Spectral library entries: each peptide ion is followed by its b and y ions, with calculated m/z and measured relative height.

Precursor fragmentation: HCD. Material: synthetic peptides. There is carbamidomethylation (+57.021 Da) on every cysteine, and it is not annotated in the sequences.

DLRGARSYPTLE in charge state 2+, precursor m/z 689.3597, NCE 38
148.060 12 y1
229.118 4 b2
261.145 20 y2
335.193 9 b6²⁺
362.192 3 y3
378.709 4 b7²⁺
385.219 5 b3
459.245 13 y4
460.241 6 b8²⁺
508.767 1 b9²⁺
513.278 2 b5
559.291 6 b10²⁺
575.304 6 y10²⁺
615.833 3 b11²⁺
622.308 3 y5
631.846 100 y11²⁺
865.441 2 y7
936.479 1 y8
993.500 15 y9

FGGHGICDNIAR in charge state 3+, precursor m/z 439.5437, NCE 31
175.119 60 y1
200.092 5 b4²⁺
205.097 6 b2
228.603 3 b5²⁺
246.156 100 y2
285.145 3 b6²⁺
359.240 51 y3
374.674 3 y6²⁺
399.178 10 b4
422.674 6 b8²⁺
456.199 35 b5
473.283 65 y4
479.695 2 b9²⁺
528.256 32 y9²⁺
556.767 4 y10²⁺
569.283 29 b6
585.278 26 y11²⁺
588.310 44 y5
729.314 4 b7
748.341 45 y6
844.341 10 b8
861.425 11 y7
918.446 46 y8
958.384 8 b9

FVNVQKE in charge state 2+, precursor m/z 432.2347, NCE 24
148.060 4 y1
247.144 30 b2
276.155 10 y2
358.701 3 y6²⁺
361.187 10 b3
404.214 7 y3
460.255 3 b4
503.282 9 y4
588.314 3 b5
617.325 100 y5
716.394 15 y6

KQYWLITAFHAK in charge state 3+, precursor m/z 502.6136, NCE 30
147.113 5 y1
218.150 4 y2
251.642 1 y4²⁺
257.161 3 b2
287.161 3 y5²⁺
303.655 6 b4²⁺
337.685 19 y6²⁺
355.209 17 y3
360.197 2 b5²⁺
394.227 4 y7²⁺
420.224 5 b3
467.263 3 b7²⁺
502.277 24 y4
573.314 31 y5
606.303 33 b4
674.362 100 y6
680.364 3 b11²⁺
719.388 70 b5
787.446 23 y7
832.472 8 b6
900.530 2 y8

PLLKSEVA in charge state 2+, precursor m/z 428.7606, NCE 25
189.123 16 y2
211.144 44 b2
324.228 10 b3
334.703 12 b6²⁺
384.237 75 b7²⁺
405.198 2 y4
452.323 7 b4
533.293 16 y5
539.355 2 b5
646.377 100 y6
668.398 29 b6
759.461 46 y7
767.466 31 b7

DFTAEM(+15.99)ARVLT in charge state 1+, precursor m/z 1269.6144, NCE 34
263.103 15 b2
364.150 46 b3
435.187 35 b4
488.319 38 y4
559.356 100 y5
564.230 77 b5
706.392 42 y6
711.265 15 b6
782.303 8 b7
938.404 27 b8
1150.556 23 b10
1154.587 69 y10

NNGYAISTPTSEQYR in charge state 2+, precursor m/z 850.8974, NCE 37
175.119 22 y1
229.093 69 b2
286.115 48 b3
449.178 5 b4
466.241 13 y3
520.215 3 b5
595.283 4 y4
682.315 5 y5
880.416 72 y7
981.464 20 y8
1068.496 100 y9
1181.580 44 y10
1252.617 47 y11
1415.680 5 y12
1472.702 5 y13

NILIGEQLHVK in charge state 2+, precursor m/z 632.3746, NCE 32
147.113 8 y1
228.134 100 b2
246.181 5 y2
341.218 64 b3
383.240 20 y3
405.727 2 y7²⁺
454.302 3 b4
462.269 6 y8²⁺
496.324 7 y4
518.811 8 y9²⁺
624.383 7 y5
753.425 6 y6
810.447 71 y7
923.531 47 y8
1018.568 2 b9
1036.615 46 y9

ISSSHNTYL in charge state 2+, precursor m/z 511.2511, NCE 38
132.102 100 y1
201.123 67 b2
295.165 36 y2
512.246 31 b5
626.289 56 b6
647.315 22 y5
727.337 51 b7
890.400 24 b8
908.411 34 y8

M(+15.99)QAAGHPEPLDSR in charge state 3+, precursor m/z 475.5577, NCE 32
175.119 7 y1
262.151 79 y2
276.101 11 b2
294.161 16 y5²⁺
306.632 1 b6²⁺
347.138 10 b3
377.178 10 y3
407.209 15 y7²⁺
419.679 1 b8²⁺
475.738 10 y8²⁺
490.262 6 y4
504.249 5 y9²⁺
539.767 17 y10²⁺
575.286 25 y11²⁺
587.315 100 y5
612.256 5 b6
639.315 3 y12²⁺
716.357 9 y6
813.410 82 y7

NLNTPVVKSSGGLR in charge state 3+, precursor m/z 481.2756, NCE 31
175.119 4 y1
228.134 17 b2
342.177 3 b3
345.224 1 y3
352.706 8 y7²⁺
402.246 17 y4
443.225 2 b4
451.775 5 y9²⁺
489.278 9 y5
500.301 100 y10²⁺
550.825 25 y11²⁺
576.310 37 y6
607.846 42 y12²⁺
639.346 1 b6
664.388 6 y13²⁺
704.405 26 y7
803.473 24 y8
902.542 6 y9
999.595 23 y10